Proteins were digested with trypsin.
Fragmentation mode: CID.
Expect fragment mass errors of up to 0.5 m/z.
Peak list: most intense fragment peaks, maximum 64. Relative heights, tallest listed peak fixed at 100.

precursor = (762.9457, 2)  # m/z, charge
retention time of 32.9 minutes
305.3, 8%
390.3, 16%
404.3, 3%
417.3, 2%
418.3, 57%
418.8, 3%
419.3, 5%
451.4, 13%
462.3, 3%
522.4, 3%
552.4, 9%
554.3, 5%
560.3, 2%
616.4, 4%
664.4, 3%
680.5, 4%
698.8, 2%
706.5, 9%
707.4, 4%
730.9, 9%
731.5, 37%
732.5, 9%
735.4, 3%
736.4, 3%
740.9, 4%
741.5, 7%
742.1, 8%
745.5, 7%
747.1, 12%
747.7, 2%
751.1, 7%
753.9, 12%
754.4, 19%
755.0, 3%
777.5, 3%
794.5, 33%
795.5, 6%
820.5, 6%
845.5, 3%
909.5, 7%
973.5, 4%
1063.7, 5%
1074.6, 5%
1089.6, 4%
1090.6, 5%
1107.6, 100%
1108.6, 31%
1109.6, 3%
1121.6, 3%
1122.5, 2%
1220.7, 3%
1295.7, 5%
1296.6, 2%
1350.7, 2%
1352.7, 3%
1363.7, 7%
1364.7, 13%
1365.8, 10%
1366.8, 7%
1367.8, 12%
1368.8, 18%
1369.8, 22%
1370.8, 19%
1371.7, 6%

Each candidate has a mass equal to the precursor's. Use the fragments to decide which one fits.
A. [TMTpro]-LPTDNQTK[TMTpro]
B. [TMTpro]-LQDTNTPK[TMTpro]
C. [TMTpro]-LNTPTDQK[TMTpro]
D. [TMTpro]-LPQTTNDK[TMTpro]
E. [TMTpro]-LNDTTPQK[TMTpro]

A, namely [TMTpro]-LPTDNQTK[TMTpro]. Matched b and y ions per candidate: 13 for A, 5 for B, 7 for C, 7 for D and 6 for E.

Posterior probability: 0.99
Labelled peaks: a1+ at 390.3; b1+ at 418.3; y1+ at 451.4; y2+ at 552.4; y7++ at 554.3; b3+ at 616.4; y3+ at 680.5; b4+ at 731.5; b4+ isotope at 732.5; prec-H2O++ at 753.9; y4-NH3+ at 777.5; y4+ at 794.5; y4+ isotope at 795.5; b5+ at 845.5; y5+ at 909.5; b6+ at 973.5; b7+ at 1074.6; y7-H2O+ at 1089.6; y7-NH3+ at 1090.6; y7+ at 1107.6; y7+ isotope at 1108.6